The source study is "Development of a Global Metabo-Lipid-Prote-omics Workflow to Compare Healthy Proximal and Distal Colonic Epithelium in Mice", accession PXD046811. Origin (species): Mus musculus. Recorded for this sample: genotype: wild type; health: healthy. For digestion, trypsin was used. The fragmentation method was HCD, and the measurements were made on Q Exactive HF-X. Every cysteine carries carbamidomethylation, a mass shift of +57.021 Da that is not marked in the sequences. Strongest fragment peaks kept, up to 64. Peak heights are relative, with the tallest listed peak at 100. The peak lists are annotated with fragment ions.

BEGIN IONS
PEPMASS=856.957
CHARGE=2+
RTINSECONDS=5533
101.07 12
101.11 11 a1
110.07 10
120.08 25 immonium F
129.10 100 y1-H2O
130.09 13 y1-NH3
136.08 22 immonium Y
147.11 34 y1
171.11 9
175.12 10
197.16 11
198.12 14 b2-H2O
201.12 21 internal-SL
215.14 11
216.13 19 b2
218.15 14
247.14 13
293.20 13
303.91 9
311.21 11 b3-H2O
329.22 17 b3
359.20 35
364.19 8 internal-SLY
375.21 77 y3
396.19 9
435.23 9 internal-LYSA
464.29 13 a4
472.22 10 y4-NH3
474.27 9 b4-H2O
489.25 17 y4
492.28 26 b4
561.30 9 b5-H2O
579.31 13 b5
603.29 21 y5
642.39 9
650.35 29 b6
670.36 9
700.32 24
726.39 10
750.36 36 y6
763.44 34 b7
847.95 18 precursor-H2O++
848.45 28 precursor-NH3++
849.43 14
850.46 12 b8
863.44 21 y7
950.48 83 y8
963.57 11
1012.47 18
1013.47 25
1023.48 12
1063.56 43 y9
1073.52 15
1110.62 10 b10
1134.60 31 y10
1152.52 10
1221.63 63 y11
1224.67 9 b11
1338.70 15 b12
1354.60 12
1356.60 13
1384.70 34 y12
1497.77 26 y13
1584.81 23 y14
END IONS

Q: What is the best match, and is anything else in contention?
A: KSLYSAISLFNNPMK
Confidence in the match: secure
Close rivals: nothing close